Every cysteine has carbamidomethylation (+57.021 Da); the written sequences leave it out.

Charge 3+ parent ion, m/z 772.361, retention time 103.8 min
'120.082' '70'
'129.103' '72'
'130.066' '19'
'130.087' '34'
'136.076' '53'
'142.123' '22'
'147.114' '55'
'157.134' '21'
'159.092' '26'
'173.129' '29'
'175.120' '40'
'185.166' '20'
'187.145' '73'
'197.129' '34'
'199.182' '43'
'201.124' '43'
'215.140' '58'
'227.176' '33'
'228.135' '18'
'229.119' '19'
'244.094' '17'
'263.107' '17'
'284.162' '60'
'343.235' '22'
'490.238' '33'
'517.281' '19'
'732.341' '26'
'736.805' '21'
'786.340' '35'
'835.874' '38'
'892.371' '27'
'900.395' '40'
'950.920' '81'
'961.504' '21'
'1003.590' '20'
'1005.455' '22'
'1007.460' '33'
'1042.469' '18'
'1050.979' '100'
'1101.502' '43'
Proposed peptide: ITSLTEVVCGLDLCNQGNSGR with a sodium ion in place of a proton (+21.982 Da); the site is not settled
Estimated confidence: 90%
Not ruled out: none found
Protein: Urokinase plasminogen activator surface receptor (PLAUR, Q03405)
Location: 85-105
Observed mass: 2314.061 Da
Interpreted peaks: 173.13 is int(SL-CO) | 175.12 is y(1) | 187.15 is a(2) | 197.13 is b(2)-H2O | 201.12 is int(SL) | 215.14 is b(2) | 229.12 is int(EV) | 284.16 is b(3)-H2O | 490.24 is y(5) | 732.34 is y(7) | 736.81 is y(13)^2+ | 786.34 is y(14)^2+ | 835.87 is y(15)^2+ | 892.37 is y(8) | 900.40 is y(16)^2+ | 950.92 is y(17)^2+ | 1005.46 is y(9) | 1007.46 is y(18)^2+ | 1042.47 is y(19)-NH3^2+ | 1050.98 is y(19)^2+ | 1101.50 is y(20)^2+

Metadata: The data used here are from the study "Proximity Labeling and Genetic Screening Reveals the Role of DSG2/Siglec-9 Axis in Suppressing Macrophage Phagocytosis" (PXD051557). Origin (species): Homo sapiens. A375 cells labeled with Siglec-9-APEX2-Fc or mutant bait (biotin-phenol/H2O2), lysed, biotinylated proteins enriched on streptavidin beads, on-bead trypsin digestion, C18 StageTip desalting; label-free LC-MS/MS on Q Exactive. Sample details: strain: A375 melanoma cell line; material: cells; extract: streptavidin enrichment of biotinylated proteins. Digestion enzyme: trypsin. Instrument: Q Exactive; fragmentation: HCD.